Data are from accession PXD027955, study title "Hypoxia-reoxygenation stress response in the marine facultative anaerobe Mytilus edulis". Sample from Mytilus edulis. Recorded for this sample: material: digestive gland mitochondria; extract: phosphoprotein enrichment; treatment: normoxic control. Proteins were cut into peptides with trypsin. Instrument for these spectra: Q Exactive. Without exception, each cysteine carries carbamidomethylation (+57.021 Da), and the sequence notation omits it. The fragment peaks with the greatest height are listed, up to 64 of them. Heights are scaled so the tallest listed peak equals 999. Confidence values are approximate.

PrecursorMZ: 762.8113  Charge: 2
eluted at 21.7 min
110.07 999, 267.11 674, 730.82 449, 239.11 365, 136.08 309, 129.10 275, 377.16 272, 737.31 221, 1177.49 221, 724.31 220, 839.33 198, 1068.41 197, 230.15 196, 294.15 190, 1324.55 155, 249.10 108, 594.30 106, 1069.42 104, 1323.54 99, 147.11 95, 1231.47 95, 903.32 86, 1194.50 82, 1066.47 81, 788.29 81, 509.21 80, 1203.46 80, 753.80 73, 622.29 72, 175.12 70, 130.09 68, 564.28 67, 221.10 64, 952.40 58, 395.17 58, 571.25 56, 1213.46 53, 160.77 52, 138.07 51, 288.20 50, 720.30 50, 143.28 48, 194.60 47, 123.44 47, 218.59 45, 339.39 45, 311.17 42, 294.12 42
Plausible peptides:
1. HEQNIDCGGGYM(ox)K (very high)
Theoretical neutral mass: 1523.6133 Da | Mass error: -3.5 ppm | Observed mass: 1523.608 Da
Peak identities:
y1 147.11
y2 294.15
y5 571.25
y7 788.29
y8 903.32
b2 267.11
b3 395.17
b4 509.21
b5 622.29
b6 737.31
b10 1068.41
b11 1231.47
y1-H2O 129.10
y1-NH3 130.09
y2-CH4SO 230.15
y6-CH4SO 564.28
y7-CH4SO 724.31
y8-CH4SO 839.33
b2-H2O 249.10
b3-H2O 377.16
b6-NH3 720.30
b11-H2O 1213.46
a2 239.11
p-CH4SO++ 730.82
p-H2O++ 753.80
immonium H 110.07
immonium Y 136.08